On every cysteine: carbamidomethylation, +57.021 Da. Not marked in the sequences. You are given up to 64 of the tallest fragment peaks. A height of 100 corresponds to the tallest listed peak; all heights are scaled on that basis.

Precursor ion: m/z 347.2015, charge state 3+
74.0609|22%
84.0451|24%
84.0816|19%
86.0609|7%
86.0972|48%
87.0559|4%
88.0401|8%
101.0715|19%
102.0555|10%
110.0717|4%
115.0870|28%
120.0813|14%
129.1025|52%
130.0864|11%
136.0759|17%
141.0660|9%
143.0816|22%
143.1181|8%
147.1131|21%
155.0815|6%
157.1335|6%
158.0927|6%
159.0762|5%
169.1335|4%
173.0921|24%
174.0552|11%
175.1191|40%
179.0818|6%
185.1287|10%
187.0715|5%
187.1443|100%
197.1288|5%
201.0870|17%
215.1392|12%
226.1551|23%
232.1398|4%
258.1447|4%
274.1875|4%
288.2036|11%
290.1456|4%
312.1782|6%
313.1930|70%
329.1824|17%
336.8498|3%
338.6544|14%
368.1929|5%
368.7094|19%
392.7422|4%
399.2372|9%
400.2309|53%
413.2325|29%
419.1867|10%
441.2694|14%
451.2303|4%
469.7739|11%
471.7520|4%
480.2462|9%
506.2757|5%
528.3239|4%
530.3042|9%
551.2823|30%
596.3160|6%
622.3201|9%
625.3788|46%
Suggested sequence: TLAEPKPQR (99%)
Formula: C45H78N14O14
Calculated monoisotopic mass: 1038.5822 Da
Error: +0.5 ppm
Explained intensity: 59%
Bond coverage: 6 of 8
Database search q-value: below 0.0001
Observed mass: 1038.583 Da
Order not shown by the fragments: A3-E4, P7-Q8
Annotated peaks: 175.1191 = y1, 400.2309 = y3, 528.3239 = y4, 625.3788 = y5, 313.1930 = y5 2+, 413.2325 = y7 2+, 469.7739 = y8 2+, 215.1392 = b2, 158.0927 = y1-NH3, 368.7094 = y6-H2O 2+, 197.1288 = b2-H2O, 74.0609 = a1, 187.1443 = a2, 157.1335 = LA-CO internal, 173.0921 = AE-CO internal, 185.1287 = LA internal, 201.0870 = AE internal, 226.1551 = PK internal, 84.0451 = immonium E-H2O, 84.0816 = immonium K-NH3, 86.0972 = immonium L/I, 101.0715 = immonium Q, 102.0555 = immonium E

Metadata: Sample conditions: organism: Synechococcus; treatment: cyanophage infection. The protein sample was treated with trypsin for digestion. Instrument: Q Exactive; fragmentation: HCD.